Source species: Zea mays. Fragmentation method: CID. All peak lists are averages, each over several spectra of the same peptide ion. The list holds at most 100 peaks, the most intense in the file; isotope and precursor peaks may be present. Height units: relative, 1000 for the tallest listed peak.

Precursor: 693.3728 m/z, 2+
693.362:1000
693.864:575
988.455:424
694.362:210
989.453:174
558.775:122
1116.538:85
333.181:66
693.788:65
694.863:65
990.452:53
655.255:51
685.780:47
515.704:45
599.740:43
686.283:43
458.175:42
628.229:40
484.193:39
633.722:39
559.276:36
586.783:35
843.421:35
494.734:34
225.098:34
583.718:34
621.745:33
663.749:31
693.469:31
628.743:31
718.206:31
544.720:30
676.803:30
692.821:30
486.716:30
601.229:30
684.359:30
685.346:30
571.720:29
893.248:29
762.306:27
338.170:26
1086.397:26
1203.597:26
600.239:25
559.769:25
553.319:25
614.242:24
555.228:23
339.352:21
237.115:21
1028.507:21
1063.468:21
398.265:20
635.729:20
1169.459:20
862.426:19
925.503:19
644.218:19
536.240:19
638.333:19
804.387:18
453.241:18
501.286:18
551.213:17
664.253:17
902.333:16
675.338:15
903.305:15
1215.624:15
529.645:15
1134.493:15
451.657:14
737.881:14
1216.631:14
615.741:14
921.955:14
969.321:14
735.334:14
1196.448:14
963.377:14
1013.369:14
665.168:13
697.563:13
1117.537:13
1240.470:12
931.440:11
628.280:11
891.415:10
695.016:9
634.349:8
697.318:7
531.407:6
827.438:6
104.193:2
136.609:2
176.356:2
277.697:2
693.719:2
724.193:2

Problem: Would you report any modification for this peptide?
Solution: No.

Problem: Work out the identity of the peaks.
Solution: 693.362 = parent++ | 988.455 = y9 | 989.453 = y9 M+1 | 558.775 = y10++ | 1116.538 = y10 | 333.181 = y3 | 990.452 = y9 M+2 | 559.276 = y10++ M+1 | 494.734 = y9++ | 684.359 = parent-H2O++ | 338.170 = y6++ | 559.769 = y10++ M+2 | 398.265 = b4 | 804.387 = y7 | 675.338 = y6 | 1215.624 = y11 | 1216.631 = y11 M+1 | 1117.537 = y10 M+1 | 891.415 = y8

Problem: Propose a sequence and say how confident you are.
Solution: GIVKPSENVETGR (prob. 99%)